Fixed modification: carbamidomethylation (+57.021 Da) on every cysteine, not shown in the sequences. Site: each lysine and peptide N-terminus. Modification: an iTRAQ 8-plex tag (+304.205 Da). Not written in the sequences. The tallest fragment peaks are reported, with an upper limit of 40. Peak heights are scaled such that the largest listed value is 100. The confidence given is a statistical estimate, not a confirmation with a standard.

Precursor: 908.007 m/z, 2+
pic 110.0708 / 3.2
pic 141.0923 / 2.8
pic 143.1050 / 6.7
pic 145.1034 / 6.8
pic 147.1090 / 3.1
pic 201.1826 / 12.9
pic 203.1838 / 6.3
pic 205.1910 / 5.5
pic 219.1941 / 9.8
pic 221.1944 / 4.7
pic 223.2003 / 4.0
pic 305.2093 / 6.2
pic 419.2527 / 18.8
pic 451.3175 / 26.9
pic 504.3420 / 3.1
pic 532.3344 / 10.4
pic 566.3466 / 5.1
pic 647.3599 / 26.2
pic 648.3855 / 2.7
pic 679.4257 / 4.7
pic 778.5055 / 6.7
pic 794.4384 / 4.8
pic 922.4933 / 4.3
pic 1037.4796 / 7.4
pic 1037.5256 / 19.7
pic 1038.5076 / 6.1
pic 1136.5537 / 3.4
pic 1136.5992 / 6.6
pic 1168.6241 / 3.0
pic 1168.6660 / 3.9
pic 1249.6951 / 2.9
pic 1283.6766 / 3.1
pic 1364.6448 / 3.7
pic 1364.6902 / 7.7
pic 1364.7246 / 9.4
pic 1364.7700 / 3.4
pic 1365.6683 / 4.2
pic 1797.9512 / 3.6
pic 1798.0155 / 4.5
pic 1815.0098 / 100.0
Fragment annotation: y1 +K (451.3175), y2 +D (566.3466), y3 +L (679.4257), y4 +V (778.5055), y7 +FQD (1168.6660), y8 +D (1283.6766), b1 +N (419.2527), b2 +L (532.3344), b3 +D (647.3599), b4 +F (794.4384), b5 +Q (922.4933), b6 +D (1037.5256), b7 +V (1136.5992), b8 +L (1249.6951), b9 +D (1364.6902), a2 (504.3420), precursor (1815.0098)
Proposed sequence: NLDFQDVLDK
Conf.: 99%
Molecular formula: C67[13C]14H131N19[15N]2O25
Calculated mass: 1814.0035 Da
Explained intensity: 67%
Bonds covered: 9 of 9
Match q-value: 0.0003
Protein match: RNA-splicing ligase RtcB homolog (RTCB, A0ABI7ZBM5)
Neutral mass: 1813.999 Da

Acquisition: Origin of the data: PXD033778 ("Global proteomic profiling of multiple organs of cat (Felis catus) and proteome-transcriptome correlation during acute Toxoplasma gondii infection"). The sample is from Felis catus. Recorded for this sample: time: 7 days post-infection. The protein sample was treated with trypsin for digestion. Mass spectrometer: TripleTOF 5600.